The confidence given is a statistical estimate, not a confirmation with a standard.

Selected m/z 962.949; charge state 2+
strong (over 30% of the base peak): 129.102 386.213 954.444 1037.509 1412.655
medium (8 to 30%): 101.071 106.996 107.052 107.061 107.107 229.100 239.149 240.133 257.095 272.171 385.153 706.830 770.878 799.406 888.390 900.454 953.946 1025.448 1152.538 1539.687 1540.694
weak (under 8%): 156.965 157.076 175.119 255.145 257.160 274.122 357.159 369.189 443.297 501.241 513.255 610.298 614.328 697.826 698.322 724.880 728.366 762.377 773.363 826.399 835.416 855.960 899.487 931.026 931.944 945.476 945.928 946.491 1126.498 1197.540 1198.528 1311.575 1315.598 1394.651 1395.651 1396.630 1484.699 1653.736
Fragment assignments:
175.119	y1 +R
272.171	y2 +P
386.213	y3 +N
501.241	y4 +D
614.328	y5 +L
728.366	y6 +N
799.406	y7 +A
900.454	y8 +T
1037.509	y9 +H
1152.538	y10 +D
1315.598	y11 +Y
1412.655	y12 +P
706.830	y12++
770.878	y13++ +K
257.095	b2 +C(pyrocam)I
385.153	b3 +Q
610.298	b5 +KP
773.363	b6 +Y
888.390	b7 +D
1025.448	b8 +H
1126.498	b9 +T
1197.540	b10 +A
1311.575	b11 +N
1539.687	b13 +LD
1653.736	b14 +N
255.145	y2-NH3
369.189	y3-NH3
1394.651	y12-H2O
697.826	y12-H2O++
698.322	y12-NH3++
826.399	y14-NH3++
229.100	a2
357.159	a3
953.946	parent-H2O++
954.444	parent-NH3++
257.160	QK internal
101.071	immonium Q
1395.651	y12-H2O iso1
1540.694	b13 iso1
Best hit: C(pyrocam)IQKPYDHTANLDNPR
ID confidence: 75%
Runners-up: another sequence or form (25%)
Measured neutral mass: 1923.883 Da

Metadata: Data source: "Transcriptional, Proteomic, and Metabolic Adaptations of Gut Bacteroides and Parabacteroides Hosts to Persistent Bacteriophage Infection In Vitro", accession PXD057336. Proteolytic enzyme: trypsin. Instrument: Orbitrap Exploris 480, HCD.